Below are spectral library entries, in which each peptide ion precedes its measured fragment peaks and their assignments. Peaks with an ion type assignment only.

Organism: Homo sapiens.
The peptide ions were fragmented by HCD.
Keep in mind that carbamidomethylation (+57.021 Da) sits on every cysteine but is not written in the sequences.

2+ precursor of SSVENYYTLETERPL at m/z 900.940
136.08 1.9 = Y immonium
229.12 2.9 = int(VE)
229.16 42.9 = y2
256.13 20.2 = b3-H2O
274.14 8.1 = b3
343.16 2.0 = int(VEN)
385.17 7.6 = b4-H2O
385.26 17.7 = y3
403.18 14.9 = b4
499.21 2.3 = b5-H2O
500.20 14.5 = b5-NH3
514.30 14.5 = y4
517.23 12.9 = b5
615.35 46.5 = y5
662.28 10.0 = b6-H2O
663.27 21.9 = b6-NH3
680.29 20.3 = b6
726.38 2.5 = y6-H2O
744.39 44.6 = y6
778.35 7.9 = b13-NH3 2+
786.86 11.4 = b13 2+
813.90 3.6 = y13 2+
825.34 3.9 = b7-H2O
826.33 7.4 = b7-NH3
857.47 36.6 = y7
891.93 12.7 = parent-H2O 2+
892.43 17.0 = parent-NH3 2+
926.39 4.4 = b8-H2O
958.52 73.5 = y8
1039.47 9.7 = b9-H2O
1057.49 3.0 = b9
1121.59 100.0 = y9
1186.53 9.1 = b10
1284.66 26.0 = y10
1398.69 26.7 = y11
1527.73 12.0 = y12
1572.73 25.2 = b13
How sure: high

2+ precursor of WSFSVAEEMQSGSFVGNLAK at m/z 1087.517
147.11 15.3 = y1
218.15 13.4 = y2
331.23 16.3 = y3
502.30 81.0 = y5
589.28 21.5 = b5-H2O
601.37 27.2 = y6
748.44 20.6 = y7
748.85 20.1 = y14 2+
892.49 62.3 = y9
979.52 95.3 = y10
1079.01 100.0 = parent-NH3 2+
1089.58 22.2 = y11-H2O
1090.55 21.5 = y11-NH3
1107.58 55.8 = y11
1238.62 62.6 = y12
1567.74 66.3 = y15
How sure: high